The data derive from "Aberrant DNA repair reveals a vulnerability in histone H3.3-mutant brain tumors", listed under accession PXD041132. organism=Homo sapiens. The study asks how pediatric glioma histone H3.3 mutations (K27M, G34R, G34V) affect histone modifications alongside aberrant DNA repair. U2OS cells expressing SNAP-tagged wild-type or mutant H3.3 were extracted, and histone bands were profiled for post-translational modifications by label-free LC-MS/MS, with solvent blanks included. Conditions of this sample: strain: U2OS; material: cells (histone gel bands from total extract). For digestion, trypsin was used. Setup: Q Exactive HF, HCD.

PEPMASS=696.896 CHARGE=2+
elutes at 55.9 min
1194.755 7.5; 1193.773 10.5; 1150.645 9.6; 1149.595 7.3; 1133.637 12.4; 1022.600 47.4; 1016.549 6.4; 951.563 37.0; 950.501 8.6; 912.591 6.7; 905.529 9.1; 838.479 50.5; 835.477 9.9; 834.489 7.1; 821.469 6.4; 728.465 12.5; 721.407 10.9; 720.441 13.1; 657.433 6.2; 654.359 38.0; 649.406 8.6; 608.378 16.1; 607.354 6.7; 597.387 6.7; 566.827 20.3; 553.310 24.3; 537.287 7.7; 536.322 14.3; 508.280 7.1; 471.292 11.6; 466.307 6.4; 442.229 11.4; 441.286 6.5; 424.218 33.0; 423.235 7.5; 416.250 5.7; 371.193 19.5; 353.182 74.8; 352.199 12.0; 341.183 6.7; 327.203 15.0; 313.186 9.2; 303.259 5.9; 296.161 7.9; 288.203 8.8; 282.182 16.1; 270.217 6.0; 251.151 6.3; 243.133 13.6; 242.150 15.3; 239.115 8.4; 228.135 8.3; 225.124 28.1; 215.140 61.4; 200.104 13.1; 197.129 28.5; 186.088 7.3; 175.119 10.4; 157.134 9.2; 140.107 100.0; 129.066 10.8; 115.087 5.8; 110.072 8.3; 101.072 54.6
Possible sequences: {"ELQALK(prop)THLGQV": "90%"}
Chemical formula: C62H105N17O19; Monoisotopic mass: 1391.7773 Da; Cleavages seen: 7 of 11; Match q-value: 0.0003; Species: Homo sapiens; Measured neutral mass: 1391.777 Da; Stretches of unproven order: E1-L2, L9-V12
Interpreted peaks:
1194.755 7.5 <?>; 1193.773 10.5 <?>; 1150.645 9.6 <?>; 1149.595 7.3 <?>; 1133.637 12.4 <y(10)-NH3>; 1022.600 47.4 <y(9)>; 1016.549 6.4 <?>; 951.563 37.0 <y(8)>; 950.501 8.6 <?>; 912.591 6.7 <?>; 905.529 9.1 <?>; 838.479 50.5 <y(7)>; 835.477 9.9 <?>; 834.489 7.1 <?>; 821.469 6.4 <?>; 728.465 12.5 <?>; 721.407 10.9 <?>; 720.441 13.1 <?>; 657.433 6.2 <?>; 654.359 38.0 <y(6)>; 649.406 8.6 <?>; 608.378 16.1 <?>; 607.354 6.7 <?>; 597.387 6.7 <?>; 566.827 20.3 <y(10)-H2O 2+>; 553.310 24.3 <y(5)>; 537.287 7.7 <?>; 536.322 14.3 <internal LK(prop)TH>; 508.280 7.1 <?>; 471.292 11.6 <?>; 466.307 6.4 <?>; 442.229 11.4 <b(4)>; 441.286 6.5 <?>; 424.218 33.0 <b(4)-H2O>; 423.235 7.5 <internal K(prop)TH>; 416.250 5.7 <y(4)>; 371.193 19.5 <b(3)>; 353.182 74.8 <b(3)-H2O>; 352.199 12.0 <internal THL>; 341.183 6.7 <?>; 327.203 15.0 <?>; 313.186 9.2 <internal LQA>; 303.259 5.9 <?>; 296.161 7.9 <?>; 288.203 8.8 <?>; 282.182 16.1 <?>; 270.217 6.0 <?>; 251.151 6.3 <internal HL>; 243.133 13.6 <b(2)>; 242.150 15.3 <internal LQ>; 239.115 8.4 <internal TH>; 228.135 8.3 <y(2)-H2O>; 225.124 28.1 <b(2)-H2O>; 215.140 61.4 <a(2)>; 200.104 13.1 <internal QA>; 197.129 28.5 <?>; 186.088 7.3 <internal GQ>; 175.119 10.4 <?>; 157.134 9.2 <?>; 140.107 100.0 <?>; 129.066 10.8 <?>; 115.087 5.8 <?>; 110.072 8.3 <immonium H>; 101.072 54.6 <immonium Q>